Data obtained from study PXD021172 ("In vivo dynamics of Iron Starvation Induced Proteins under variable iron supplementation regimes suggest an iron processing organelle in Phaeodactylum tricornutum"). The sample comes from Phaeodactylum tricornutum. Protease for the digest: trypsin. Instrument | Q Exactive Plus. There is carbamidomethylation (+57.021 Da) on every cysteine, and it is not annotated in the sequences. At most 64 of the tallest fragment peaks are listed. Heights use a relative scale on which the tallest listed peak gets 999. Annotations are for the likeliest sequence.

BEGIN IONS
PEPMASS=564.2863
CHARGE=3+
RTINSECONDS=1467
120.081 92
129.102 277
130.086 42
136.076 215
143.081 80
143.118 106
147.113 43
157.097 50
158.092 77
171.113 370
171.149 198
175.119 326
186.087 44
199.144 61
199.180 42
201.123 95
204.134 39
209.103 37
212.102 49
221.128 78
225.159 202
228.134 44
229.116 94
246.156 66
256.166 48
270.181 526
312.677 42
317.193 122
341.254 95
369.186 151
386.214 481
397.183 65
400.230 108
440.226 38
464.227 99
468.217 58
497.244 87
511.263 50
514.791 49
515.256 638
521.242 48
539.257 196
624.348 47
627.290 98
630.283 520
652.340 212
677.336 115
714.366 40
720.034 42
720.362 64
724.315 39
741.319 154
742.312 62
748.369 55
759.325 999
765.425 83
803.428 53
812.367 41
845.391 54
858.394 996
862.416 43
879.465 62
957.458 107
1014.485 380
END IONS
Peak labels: y1 at 175.119, immonium Y at 136.076, b7 at 652.340, b6 at 539.257, y3 at 317.193, y6-CH4SO at 677.336, y4-CH4SO at 400.230, y4 at 464.227, y5 at 627.290, b8 at 765.425, b2 at 143.081, y1-NH3 at 158.092, y2 at 246.156, b9 at 879.465, b5 at 468.217, y7-CH4SO at 748.369, a6 at 511.263, b6-H2O at 521.242, a7 at 624.348, y8-CH4SO at 862.416, y7 at 812.367, a5 at 440.226
Sequence: AATSHAILNANYM[Oxidation]AAR (prob. 90%)
PTMs: oxidation on M13
Mass error: +6.7 ppm
Matched intensity: 23%
Bonds covered: 11 of 15
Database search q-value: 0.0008
From protein: Glycine cleavage system P protein (GDCP, B7G5Z8)
Order not fixed by the main ion series: T3-H5, A10-N11